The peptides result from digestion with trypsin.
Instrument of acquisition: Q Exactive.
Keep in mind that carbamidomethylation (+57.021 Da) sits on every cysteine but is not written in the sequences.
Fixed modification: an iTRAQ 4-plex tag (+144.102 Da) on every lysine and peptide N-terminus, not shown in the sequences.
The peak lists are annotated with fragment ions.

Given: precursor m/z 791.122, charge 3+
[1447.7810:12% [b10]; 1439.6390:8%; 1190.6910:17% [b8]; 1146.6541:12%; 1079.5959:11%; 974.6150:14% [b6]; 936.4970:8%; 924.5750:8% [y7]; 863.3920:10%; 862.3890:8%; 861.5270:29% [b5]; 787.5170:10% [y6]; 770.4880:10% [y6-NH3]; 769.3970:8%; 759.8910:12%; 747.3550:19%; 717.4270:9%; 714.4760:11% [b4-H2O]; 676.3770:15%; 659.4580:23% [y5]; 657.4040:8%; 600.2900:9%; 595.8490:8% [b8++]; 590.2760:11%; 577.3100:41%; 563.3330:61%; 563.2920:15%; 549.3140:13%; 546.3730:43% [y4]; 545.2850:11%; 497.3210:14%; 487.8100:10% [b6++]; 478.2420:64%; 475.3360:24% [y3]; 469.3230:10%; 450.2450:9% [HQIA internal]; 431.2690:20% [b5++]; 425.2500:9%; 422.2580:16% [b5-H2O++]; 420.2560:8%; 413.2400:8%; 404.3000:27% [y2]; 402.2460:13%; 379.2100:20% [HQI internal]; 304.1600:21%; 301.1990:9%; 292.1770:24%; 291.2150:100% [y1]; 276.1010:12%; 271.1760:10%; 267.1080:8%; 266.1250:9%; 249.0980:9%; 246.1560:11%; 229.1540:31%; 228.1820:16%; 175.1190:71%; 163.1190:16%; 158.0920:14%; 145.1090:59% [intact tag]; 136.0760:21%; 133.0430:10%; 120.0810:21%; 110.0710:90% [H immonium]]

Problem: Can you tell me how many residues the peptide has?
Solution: 17 amino acid residues.

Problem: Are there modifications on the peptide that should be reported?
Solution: None to report.

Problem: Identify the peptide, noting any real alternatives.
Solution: KTLTEITDQEHQIAALK, probability 0.99

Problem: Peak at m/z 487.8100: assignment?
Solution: At m/z 487.8100 the ion is b6++, which denotes the first 6 residues (KTLTEI), charge 2+.

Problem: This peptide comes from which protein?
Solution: Tektin-4 (Tekt4, Q149S1), residues 324 to 340.

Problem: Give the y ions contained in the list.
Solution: y1, y2, y3, y4, y5, y6 and y7.